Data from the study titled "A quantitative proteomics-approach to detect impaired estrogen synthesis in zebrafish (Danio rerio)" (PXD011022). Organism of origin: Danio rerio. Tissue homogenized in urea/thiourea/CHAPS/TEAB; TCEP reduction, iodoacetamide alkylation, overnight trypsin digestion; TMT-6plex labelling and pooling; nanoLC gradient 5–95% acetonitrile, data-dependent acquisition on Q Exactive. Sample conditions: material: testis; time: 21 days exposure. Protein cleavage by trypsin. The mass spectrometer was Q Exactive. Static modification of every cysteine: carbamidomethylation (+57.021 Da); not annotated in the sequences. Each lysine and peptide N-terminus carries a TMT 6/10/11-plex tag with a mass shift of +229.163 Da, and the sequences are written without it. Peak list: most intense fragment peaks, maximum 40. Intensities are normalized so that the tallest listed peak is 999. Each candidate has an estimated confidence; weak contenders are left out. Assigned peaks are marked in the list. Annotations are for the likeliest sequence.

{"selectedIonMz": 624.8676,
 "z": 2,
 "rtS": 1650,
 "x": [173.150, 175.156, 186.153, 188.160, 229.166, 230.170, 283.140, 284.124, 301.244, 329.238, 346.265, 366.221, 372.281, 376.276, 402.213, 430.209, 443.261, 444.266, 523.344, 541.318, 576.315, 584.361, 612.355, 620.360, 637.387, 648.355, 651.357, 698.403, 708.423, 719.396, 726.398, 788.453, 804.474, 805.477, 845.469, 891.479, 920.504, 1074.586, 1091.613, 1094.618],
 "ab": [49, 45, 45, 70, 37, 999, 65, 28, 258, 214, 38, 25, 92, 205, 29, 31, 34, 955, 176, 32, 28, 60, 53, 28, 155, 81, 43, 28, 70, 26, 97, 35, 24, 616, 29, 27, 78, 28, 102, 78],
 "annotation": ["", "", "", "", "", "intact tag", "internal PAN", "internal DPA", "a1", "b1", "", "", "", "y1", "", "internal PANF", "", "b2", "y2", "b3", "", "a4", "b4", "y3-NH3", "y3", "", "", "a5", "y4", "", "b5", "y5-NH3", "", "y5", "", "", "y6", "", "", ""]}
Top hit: VDPANFK (near certain, 99%)
Chemical formula: C52[13C]8H95N11[15N]2O15
Theoretical neutral mass: 1247.7280 Da
Precursor error: -5.9 ppm
Bonds covered: 6 of 6
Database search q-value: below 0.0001
Measured neutral mass: 1247.721 Da
Residues whose order the peaks leave open: none